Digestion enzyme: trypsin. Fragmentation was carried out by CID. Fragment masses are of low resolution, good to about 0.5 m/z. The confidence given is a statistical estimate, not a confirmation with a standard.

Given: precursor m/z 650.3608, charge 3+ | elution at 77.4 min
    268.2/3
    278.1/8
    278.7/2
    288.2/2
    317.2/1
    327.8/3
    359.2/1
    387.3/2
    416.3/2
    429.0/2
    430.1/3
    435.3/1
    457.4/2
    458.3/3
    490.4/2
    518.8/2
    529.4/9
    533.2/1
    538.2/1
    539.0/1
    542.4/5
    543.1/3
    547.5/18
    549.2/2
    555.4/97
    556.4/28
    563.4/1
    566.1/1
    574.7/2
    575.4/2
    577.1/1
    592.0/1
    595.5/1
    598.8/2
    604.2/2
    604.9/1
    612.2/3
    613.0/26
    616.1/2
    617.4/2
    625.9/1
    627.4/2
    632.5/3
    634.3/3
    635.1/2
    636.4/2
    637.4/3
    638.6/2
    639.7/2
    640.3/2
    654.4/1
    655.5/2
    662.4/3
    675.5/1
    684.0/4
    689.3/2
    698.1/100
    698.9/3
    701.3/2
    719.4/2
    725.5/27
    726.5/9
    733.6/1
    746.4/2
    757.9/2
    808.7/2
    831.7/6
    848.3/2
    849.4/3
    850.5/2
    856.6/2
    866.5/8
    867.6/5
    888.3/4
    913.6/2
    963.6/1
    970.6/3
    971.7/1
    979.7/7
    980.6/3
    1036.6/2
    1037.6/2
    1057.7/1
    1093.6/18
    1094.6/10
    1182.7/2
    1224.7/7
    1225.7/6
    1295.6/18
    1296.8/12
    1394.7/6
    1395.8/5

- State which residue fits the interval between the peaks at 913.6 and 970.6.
  The distance between the peaks is 57.0, which fits the residue mass of glycine (G), 57.0.

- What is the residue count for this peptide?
  19 amino acid residues.

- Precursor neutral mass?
  1948.061 Da, obtained as 3 × (m/z − 1.00728).

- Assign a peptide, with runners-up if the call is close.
  1. LGYTNLGFLGGMAVPAVIR: near certain, 99%

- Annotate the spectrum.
  458.3 (y4) | 555.4 (y5) | 278.1 (y5^2) | 327.8 (y6^2) | 725.5 (y7) | 856.6 (y8) | 913.6 (y9) | 457.4 (y9^2) | 970.6 (y10) | 542.4 (y11^2) | 757.9 (y15^2) | 549.2 (b5) | 662.4 (b6) | 866.5 (b8) | 979.7 (b9) | 1036.6 (b10) | 1093.6 (b11) | 547.5 (b11^2) | 1224.7 (b12) | 613.0 (b12^2) | 1295.6 (b13) | 1394.7 (b14) | 698.1 (b14^2) | 637.4 (y6-NH3) | 849.4 (b8-NH3) | 556.4 (y5 M+1) | 726.5 (y7 M+1) | 867.6 (b8 M+1) | 971.7 (y10 M+1) | 980.6 (b9 M+1) | 1037.6 (b10 M+1) | 1094.6 (b11 M+1) | 1225.7 (b12 M+1) | 1296.8 (b13 M+1) | 1395.8 (b14 M+1)

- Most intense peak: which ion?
  m/z 698.1 corresponds to b14^2, i.e. the first 14 residues (LGYTNLGFLGGMAV), charge 2+.